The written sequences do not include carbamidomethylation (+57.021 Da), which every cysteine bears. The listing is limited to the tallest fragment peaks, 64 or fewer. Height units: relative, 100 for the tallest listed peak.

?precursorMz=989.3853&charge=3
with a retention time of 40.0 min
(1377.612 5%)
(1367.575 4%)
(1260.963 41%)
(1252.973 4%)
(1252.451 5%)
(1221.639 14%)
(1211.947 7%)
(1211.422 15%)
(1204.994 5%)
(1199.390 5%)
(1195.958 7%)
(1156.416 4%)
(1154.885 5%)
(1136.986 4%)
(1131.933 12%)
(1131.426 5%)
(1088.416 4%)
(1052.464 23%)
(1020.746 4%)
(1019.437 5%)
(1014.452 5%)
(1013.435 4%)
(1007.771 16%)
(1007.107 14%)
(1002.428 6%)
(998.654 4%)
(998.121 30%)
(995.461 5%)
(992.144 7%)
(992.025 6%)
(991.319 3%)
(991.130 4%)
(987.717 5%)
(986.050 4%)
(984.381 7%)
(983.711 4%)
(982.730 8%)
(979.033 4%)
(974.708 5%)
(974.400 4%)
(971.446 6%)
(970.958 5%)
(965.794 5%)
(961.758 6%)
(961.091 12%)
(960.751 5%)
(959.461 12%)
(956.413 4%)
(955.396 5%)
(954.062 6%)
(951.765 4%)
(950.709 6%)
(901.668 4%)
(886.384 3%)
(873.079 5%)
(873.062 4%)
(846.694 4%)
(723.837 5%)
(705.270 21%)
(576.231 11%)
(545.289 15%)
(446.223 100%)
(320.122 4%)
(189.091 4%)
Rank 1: DTMDLESS[Phospho]SSEEEKEDDDDALVPDSK (prob. 0.25) / DTMDLESSSS[Phospho]EEEKEDDDDALVPDSK (prob. 0.20) / DTMDLESSS[Phospho]SEEEKEDDDDALVPDSK (prob. 0.20) / DTMDLES[Phospho]SSSEEEKEDDDDALVPDSK (prob. 0.20)
Protein's organism: Homo sapiens
Labelled peaks, assuming the first:
- a3, 320.122
- y4, 446.223
- y5, 545.289
- b5, 576.231
- b6, 705.270
- y13++, 723.837
- y9, 959.461
- precursor-NH3+++, 983.711
- y20++, 1131.426
- y20++ 13C, 1131.933
- b20++, 1154.885
- y21++, 1195.958
- b21++, 1211.422
- b22-NH3++, 1252.451
- b22++, 1260.963

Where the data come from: The sample material stems from Homo sapiens. Peptides were generated by digestion with trypsin. The experiment used autoflex as its mass spectrometer.